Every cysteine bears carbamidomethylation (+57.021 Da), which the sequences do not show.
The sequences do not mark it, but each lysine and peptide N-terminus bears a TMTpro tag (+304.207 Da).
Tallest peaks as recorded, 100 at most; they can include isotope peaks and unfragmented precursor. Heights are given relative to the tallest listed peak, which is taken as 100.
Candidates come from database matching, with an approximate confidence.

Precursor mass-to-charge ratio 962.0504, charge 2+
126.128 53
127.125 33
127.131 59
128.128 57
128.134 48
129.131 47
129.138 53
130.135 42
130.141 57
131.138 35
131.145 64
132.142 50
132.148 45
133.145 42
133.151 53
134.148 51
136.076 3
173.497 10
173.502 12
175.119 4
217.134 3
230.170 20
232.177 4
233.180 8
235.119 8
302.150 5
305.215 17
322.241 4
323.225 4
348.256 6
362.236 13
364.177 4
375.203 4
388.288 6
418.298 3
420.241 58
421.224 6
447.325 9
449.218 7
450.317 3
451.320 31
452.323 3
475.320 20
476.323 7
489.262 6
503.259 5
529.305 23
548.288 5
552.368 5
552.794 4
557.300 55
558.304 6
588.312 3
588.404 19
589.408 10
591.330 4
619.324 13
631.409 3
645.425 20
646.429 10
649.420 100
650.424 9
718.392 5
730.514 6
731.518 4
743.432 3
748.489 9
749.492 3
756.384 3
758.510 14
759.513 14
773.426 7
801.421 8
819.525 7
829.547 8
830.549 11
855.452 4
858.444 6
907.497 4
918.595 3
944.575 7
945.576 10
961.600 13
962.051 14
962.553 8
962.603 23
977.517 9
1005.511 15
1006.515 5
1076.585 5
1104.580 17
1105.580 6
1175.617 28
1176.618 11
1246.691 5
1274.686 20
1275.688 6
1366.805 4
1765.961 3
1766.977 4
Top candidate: DHPFGFVAVPTK
Match confidence: 99%
Mods: only the fixed ones; Error: -2.5 ppm; Explained intensity: 79%; Taxon: Rattus norvegicus; Neutral mass: 1922.086 Da
Ion assignments:
mz,ion
451.320,y1 +K
552.368,y2 +T
649.420,y3 +P
748.489,y4 +V
819.525,y5 +A
918.595,y6 +V
1366.805,y10
420.241,b1 +D
557.300,b2 +H
801.421,b4 +PF
858.444,b5 +G
1005.511,b6 +F
503.259,b6++
1104.580,b7 +V
552.794,b7++
1175.617,b8 +A
588.312,b8++
1274.686,b9 +V
631.409,y3-H2O
743.432,y11-H2O++
529.305,a2
773.426,a4
977.517,a6
1076.585,a7
1246.691,a9
962.051,p++
235.119,int. HP
302.150,int. PFG
375.203,int. GFVA
449.218,int. PFGF
548.288,int. PFGFV
619.324,int. PFGFVA
305.215,tag ion
126.128,tag reporter
127.125,tag reporter
127.131,tag reporter
128.128,tag reporter
128.134,tag reporter
129.131,tag reporter
129.138,tag reporter
130.135,tag reporter
130.141,tag reporter
131.138,tag reporter
131.145,tag reporter
132.142,tag reporter
132.148,tag reporter
133.145,tag reporter
133.151,tag reporter
134.148,tag reporter
452.323,y1 isotope
558.304,b2 isotope
650.424,y3 isotope
749.492,y4 isotope
962.553,p++ isotope
1006.515,b6 isotope
1105.580,b7 isotope
1176.618,b8 isotope
1275.688,b9 isotope

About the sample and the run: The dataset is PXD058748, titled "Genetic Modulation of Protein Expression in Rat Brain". The sample derives from Rattus norvegicus. Recorded for this sample: material: whole brain. Protein cleavage by trypsin. MS instrument: Orbitrap Fusion | fragmentation: HCD.